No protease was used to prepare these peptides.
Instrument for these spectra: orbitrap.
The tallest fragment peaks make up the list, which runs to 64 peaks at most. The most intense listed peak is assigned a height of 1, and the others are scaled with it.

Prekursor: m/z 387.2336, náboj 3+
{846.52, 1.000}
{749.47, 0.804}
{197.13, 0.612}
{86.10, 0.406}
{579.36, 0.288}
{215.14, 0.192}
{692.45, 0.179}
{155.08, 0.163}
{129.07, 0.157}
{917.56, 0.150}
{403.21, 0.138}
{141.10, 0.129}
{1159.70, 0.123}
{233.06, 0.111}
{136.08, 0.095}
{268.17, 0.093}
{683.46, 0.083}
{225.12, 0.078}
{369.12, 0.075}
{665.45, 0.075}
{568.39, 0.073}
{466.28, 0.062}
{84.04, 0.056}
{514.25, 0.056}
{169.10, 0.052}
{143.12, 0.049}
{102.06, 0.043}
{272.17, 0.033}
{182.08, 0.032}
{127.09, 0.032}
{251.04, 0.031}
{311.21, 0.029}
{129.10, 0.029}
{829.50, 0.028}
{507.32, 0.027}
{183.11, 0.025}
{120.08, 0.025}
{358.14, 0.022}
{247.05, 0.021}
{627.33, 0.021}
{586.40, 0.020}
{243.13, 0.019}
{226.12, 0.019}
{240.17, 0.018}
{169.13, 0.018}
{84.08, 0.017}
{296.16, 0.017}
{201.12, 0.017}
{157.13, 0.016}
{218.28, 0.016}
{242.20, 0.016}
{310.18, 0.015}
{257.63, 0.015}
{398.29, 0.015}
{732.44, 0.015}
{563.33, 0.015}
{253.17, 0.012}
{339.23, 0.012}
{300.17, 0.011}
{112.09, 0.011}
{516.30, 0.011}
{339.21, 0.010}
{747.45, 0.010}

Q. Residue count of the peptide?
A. 10 residues in total.

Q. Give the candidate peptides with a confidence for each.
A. EIAPGIIRKY - 99%

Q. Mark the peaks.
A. 84.08: immonium K-NH3; 86.10: immonium L/I; 102.06: a1; 112.09: immonium R-NH3; 127.09: internal-PG-CO; 136.08: immonium Y; 141.10: internal-AP-CO; 155.08: internal-PG; 169.10: internal-AP; 182.08: y1; 215.14: a2; 225.12: b2-H2O; 226.12: internal-APG; 243.13: b2; 268.17: internal-PGI; 296.16: b3-H2O; 310.18: y2; 339.21: internal-IAPG; 398.29: internal-IRK; 466.28: y3; 507.32: y9-NH3²⁺; 579.36: y4; 665.45: internal-PGIIRK; 692.45: y5; 732.44: y6-NH3; 749.47: y6; 829.50: y7-NH3; 846.52: y7; 917.56: y8

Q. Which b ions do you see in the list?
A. b2.

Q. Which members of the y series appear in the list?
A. y1, y2, y3, y4, y5, y6, y7 and y8.